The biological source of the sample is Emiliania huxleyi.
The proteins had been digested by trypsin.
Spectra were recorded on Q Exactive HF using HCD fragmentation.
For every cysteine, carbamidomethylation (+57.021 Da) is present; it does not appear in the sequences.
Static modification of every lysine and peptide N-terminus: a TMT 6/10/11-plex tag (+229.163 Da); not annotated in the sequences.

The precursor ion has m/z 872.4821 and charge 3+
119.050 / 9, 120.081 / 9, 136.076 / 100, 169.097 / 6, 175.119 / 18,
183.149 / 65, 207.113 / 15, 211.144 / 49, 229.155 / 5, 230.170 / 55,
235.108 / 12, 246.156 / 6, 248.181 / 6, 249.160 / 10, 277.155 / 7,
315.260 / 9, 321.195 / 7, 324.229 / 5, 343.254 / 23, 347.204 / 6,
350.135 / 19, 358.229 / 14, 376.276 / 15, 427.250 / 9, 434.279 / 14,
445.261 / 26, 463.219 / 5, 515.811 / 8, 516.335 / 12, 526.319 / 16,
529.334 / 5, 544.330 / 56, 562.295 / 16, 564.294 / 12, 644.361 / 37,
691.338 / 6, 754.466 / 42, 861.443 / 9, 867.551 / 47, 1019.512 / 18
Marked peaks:
y1 +R: 175.119
y2 +A: 246.156
y3 +T: 347.204
y5 +SQ: 562.295
y6 +E: 691.338
y8 +GL: 861.443
y10 +GT: 1019.512
b1 +Q: 358.229
b2 +S: 445.261
b3 +V: 544.330
b5 +PL: 754.466
b6 +L: 867.551
b2-H2O: 427.250
b3-H2O: 526.319
a3: 516.335
int. AP: 169.097
int. PL-CO: 183.149
int. YA-CO: 207.113
int. PL: 211.144
int. YA: 235.108
int. LY-CO: 249.160
int. LY: 277.155
int. PLL: 324.229
int. YAD: 350.135
int. LYAD: 463.219
imm. Y: 136.076
whole tag: 230.170
Candidates:
#1 QSVPLLYADAPLVGTGLESQTAR (0.99)
Molecular formula: C113[13C]4H192N29[15N]O37
Calculated monoisotopic mass: 2614.4169 Da
Bond coverage: 12 of 22
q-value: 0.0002
From protein: DNA-directed RNA polymerase subunit beta (rpoB, Q4G3A7)
Taxon: Emiliania huxleyi
Neutral mass: 2614.424 Da
Order taken from the database: P4-L5, Y7-V13, G14-T15, G16-L17, S19-Q20